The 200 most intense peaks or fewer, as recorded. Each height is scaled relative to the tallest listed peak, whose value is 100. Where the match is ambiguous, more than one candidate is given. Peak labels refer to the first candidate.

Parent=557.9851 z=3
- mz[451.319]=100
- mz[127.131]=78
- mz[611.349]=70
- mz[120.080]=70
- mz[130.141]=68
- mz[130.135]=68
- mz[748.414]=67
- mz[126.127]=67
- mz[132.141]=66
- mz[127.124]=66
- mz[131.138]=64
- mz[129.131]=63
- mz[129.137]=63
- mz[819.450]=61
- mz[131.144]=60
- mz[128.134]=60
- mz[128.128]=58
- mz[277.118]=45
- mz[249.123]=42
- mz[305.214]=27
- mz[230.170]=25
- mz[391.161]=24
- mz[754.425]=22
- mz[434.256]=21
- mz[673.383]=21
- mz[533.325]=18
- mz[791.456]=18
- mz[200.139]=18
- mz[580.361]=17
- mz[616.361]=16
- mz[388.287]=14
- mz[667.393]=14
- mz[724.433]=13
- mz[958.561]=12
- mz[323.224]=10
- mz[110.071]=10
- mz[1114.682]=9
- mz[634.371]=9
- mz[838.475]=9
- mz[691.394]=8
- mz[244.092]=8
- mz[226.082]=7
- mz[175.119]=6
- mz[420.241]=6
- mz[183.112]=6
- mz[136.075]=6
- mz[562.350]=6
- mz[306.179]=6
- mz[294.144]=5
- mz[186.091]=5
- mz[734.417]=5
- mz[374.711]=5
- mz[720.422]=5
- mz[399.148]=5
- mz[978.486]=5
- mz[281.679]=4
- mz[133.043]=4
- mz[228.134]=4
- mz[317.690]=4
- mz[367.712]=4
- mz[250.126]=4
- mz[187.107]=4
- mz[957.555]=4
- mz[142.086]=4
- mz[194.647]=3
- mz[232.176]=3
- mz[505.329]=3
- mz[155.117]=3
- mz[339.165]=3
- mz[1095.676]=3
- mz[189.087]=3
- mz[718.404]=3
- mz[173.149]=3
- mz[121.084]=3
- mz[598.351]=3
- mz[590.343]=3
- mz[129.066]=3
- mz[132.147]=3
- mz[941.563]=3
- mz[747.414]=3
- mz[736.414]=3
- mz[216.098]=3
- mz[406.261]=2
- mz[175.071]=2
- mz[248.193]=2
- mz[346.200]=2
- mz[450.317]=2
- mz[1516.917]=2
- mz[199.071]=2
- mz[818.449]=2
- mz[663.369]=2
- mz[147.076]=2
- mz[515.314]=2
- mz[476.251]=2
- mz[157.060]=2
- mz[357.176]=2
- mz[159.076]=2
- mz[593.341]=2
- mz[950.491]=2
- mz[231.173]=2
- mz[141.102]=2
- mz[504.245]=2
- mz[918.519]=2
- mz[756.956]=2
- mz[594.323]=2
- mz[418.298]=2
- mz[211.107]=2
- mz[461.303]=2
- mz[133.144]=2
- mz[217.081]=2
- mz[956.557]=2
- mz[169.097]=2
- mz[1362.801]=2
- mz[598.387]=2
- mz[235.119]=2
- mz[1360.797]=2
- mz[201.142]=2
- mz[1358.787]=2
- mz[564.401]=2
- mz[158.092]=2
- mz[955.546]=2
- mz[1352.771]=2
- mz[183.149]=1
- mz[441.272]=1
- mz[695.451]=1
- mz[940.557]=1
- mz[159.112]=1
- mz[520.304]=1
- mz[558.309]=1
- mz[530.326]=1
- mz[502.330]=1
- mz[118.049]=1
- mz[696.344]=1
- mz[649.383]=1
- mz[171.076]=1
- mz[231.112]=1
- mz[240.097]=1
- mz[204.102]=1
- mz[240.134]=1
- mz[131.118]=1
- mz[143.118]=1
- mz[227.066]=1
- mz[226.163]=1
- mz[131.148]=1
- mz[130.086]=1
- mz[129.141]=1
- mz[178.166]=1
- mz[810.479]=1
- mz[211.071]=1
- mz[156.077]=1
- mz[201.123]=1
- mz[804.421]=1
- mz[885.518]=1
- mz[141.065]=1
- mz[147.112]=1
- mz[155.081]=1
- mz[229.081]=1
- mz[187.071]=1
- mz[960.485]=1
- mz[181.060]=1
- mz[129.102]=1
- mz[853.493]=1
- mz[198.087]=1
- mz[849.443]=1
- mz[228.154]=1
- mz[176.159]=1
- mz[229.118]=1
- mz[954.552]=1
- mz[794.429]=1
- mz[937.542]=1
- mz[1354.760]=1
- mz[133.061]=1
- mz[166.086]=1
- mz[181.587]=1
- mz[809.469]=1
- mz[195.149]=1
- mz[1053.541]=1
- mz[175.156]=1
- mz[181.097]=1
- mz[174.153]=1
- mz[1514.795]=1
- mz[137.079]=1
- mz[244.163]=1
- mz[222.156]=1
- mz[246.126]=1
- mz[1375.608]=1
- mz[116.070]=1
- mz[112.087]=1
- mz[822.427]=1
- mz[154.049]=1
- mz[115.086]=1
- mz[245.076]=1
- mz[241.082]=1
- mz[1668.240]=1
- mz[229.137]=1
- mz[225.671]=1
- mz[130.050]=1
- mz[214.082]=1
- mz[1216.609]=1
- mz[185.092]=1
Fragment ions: 126.127 -> tag reporter, 127.124 -> tag reporter, 127.131 -> tag reporter, 128.128 -> tag reporter, 128.134 -> tag reporter, 129.131 -> tag reporter, 129.137 -> tag reporter, 129.141 -> tag reporter, 130.135 -> tag reporter, 130.141 -> tag reporter, 131.138 -> tag reporter, 131.144 -> tag reporter, 131.148 -> tag reporter, 132.141 -> tag reporter, 132.147 -> tag reporter, 133.144 -> tag reporter, 198.087 -> internal-TGG-H2O, 216.098 -> internal-TGG, 226.163 -> y1^2, 228.134 -> internal-GAV, 281.679 -> y2-H2O^2, 305.214 -> intact tag, 406.261 -> a1, 434.256 -> b1, 451.319 -> y1, 505.329 -> a2, 515.314 -> b2-H2O, 533.325 -> b2, 562.350 -> y2-H2O, 580.361 -> y2, 616.361 -> b3-H2O, 634.371 -> b3, 649.383 -> y3-H2O, 667.393 -> y3, 673.383 -> b4-H2O, 691.394 -> b4, 720.422 -> a5, 736.414 -> y4-H2O, 748.414 -> b5, 754.425 -> y4, 791.456 -> a6, 819.450 -> b6, 853.493 -> y5, 918.519 -> b7
Suggested sequence: [TMTpro]-EVTGGAVSSEK[TMTpro]
Conf.: 0.99
Other candidates: -
PTMs: a TMTpro tag on the N-terminus and a TMTpro tag on K11 | Chemical formula: C59[13C]14H124N14[15N]4O25 | Calculated monoisotopic mass: 1670.9336 Da | Matched intensity: 65% | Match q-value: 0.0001 | Source protein: Conserved oligomeric Golgi complex subunit 2 (Cog2, Q921L5) | Position in protein: 292-302 | Taxon: Mus musculus | Order taken from the database: none

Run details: The biological material was derived from Mus musculus. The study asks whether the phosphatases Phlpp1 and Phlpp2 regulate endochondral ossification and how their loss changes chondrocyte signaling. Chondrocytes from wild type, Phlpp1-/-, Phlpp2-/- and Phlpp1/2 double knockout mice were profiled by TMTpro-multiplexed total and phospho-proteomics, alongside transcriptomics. Experimental condition: material: chondrocytes; extract: total protein (unenriched); fraction: 10. Digestion protease: trypsin. MS instrument: Orbitrap Fusion Lumos.